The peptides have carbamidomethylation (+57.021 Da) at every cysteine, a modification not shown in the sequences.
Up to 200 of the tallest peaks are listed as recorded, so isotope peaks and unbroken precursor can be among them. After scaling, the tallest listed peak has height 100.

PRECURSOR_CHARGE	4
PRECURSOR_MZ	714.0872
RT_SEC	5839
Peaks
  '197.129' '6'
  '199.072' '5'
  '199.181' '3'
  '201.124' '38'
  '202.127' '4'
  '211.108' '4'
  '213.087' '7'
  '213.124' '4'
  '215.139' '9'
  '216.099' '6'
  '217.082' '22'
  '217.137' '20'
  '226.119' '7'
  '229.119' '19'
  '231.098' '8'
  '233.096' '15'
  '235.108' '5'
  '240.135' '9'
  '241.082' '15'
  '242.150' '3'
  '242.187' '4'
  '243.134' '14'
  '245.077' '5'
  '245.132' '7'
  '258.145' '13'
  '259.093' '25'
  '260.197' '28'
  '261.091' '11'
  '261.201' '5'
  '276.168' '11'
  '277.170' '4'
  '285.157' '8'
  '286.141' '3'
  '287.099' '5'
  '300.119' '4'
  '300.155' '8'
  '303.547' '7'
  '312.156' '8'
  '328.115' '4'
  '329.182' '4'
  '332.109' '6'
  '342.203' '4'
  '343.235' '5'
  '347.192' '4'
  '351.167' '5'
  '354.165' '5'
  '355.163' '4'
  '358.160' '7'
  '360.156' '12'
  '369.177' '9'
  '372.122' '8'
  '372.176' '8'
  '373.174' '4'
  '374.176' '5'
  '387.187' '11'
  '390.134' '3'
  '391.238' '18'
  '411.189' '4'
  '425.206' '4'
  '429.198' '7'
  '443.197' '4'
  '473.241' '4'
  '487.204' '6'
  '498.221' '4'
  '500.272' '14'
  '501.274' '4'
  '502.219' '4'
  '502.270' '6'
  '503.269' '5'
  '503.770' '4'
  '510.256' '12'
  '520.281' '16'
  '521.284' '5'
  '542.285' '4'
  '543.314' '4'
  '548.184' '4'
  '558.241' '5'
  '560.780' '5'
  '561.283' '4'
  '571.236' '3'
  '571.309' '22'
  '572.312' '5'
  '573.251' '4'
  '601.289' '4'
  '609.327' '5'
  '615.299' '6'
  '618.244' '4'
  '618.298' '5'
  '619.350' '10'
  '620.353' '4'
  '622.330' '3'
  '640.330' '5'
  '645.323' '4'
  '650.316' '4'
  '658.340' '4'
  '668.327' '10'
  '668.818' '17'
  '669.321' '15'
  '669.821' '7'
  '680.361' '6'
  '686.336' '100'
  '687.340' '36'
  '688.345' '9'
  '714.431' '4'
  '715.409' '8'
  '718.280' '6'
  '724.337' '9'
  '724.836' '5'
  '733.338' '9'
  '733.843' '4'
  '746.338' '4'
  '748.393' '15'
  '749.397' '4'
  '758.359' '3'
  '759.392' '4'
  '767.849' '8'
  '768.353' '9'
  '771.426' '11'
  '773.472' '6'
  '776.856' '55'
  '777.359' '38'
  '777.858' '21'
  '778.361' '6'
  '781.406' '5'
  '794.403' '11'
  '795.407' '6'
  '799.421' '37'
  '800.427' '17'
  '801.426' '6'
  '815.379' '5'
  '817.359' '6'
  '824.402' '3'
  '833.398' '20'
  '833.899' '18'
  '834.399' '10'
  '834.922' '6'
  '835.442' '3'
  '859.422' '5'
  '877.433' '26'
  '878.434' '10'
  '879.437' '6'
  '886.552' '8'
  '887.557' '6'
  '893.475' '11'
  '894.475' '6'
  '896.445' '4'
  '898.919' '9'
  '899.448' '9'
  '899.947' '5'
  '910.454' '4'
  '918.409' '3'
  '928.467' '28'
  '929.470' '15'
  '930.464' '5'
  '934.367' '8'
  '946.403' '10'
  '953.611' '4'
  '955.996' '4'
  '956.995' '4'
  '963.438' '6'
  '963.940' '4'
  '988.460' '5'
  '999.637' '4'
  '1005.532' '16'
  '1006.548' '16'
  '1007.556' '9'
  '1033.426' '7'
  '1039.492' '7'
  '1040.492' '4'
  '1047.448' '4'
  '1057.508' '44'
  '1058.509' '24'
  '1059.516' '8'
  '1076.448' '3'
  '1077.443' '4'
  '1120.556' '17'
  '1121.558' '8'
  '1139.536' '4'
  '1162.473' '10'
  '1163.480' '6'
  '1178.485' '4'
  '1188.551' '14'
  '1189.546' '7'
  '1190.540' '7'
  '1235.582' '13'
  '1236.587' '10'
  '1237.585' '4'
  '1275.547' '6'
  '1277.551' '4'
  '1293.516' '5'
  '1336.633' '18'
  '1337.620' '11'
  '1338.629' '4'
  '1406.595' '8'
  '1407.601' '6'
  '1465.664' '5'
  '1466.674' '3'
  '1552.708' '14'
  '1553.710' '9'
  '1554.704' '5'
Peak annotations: y2 +LK (260.197), y3 +M (391.238), y4 +E (520.281), y5 +V (619.350), y6 +E (748.393), y7 +E (877.433), y8 +K (1005.532), y9 +D (1120.556), y9++ (560.780), y10 +D (1235.582), y10++ (618.298), y11 +T (1336.633), y11++ (668.818), y12 +E (1465.664), y12++ (733.338), y13 +S (1552.708), y13++ (776.856), y14++ +L (833.398), y15++ +M (898.919), y16++ +E (963.438), b2 +KE (258.145), b3 +E (387.187), b4 +L (500.272), b5 +A (571.309), b6 +D (686.336), b7 +I (799.421), b8 +E (928.467), b9 +E (1057.508), b10 +M (1188.551), y2-H2O (242.187), y4-H2O (502.270), y7-H2O (859.422), y12-H2O++ (724.337), y13-H2O++ (767.849), b2-H2O (240.135), b3-H2O (369.177), b6-H2O (668.327), b7-H2O (781.406), b8-H2O (910.454), b9-H2O (1039.492), a5 (543.314), a6 (658.340), a7 (771.426), int. SE-H2O (199.072), int. LS (201.124), int. ET-H2O (213.087), int. EL-CO (215.139), int. SE (217.082), int. ML-CO (217.137), int. DI (229.119), int. ET (231.098), int. EM-CO (233.096), int. EE-H2O (241.082), int. EL (243.134), int. ML (245.132), int. EE (259.093), int. EM (261.091), int. LAD (300.155), int. TDD (332.109), int. EEL-H2O (354.165), int. DKE-H2O (355.163), int. DIE (358.160), int. EEM-H2O (372.122), int. EEL (372.176), int. DKE (373.174), int. EML (374.176), int. EEM (390.134), int. ELAD (429.198), int. VEML (473.241), int. DIEE (487.204), int. DKEE (502.219), int. LS iso1 (202.127), y2 iso1 (261.201), b4 iso1 (501.274), y4 iso1 (521.284), y9++ iso1 (561.283), b5 iso1 (572.312), y5 iso1 (620.353), y11++ iso1 (669.321), y11++ iso2 (669.821), b6 iso1 (687.340), b6 iso2 (688.345), y12-H2O++ iso1 (724.836), y12++ iso1 (733.843), y6 iso1 (749.397), y13-H2O++ iso1 (768.353), y13++ iso1 (777.359), y13++ iso2 (777.858), y13++ iso3 (778.361), b7 iso1 (800.427), b7 iso2 (801.426), y14++ iso1 (833.899), y14++ iso2 (834.399), y7 iso1 (878.434), y7 iso2 (879.437), b8 iso1 (929.470), y16++ iso1 (963.940), b9-H2O iso1 (1040.492), b9 iso1 (1058.509), b9 iso2 (1059.516), y9 iso1 (1121.558), b10 iso1 (1189.546), b10 iso2 (1190.540), y10 iso1 (1236.587), y10 iso2 (1237.585), y12 iso1 (1466.674), y13 iso1 (1553.710), y13 iso2 (1554.704)
Ranked matches: {"KEELADIEEMLSETDDKEEVEMLK": "99%"}
Calculated monoisotopic mass: 2852.3195 Da
Precursor error: +0.1 ppm
Intensity explained: 72%
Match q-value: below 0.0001
Taxon: Staphylococcus aureus
Neutral mass: 2852.320 Da
Residues the ladder does not order: K1-E2, L23-K24

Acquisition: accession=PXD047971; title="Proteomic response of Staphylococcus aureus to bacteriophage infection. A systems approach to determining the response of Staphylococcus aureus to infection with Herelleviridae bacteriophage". Sample organism: Staphylococcus aureus. The study asks how a phage-resistant clinical Staphylococcus aureus strain of sequence type 239 responds to infection with a Herelleviridae phage. Exponential cultures were either infected with phage vB_SauM-515A1 at MOI 10 or left uninfected for 30 min, in three biological replicates, and analysed by proteomics alongside transcriptomics. Sample conditions: strain: SA191REV (sequence type 239); material: cells; medium: LB. Digestion: trypsin. Tandem mass spectra were obtained on Q Exactive HF.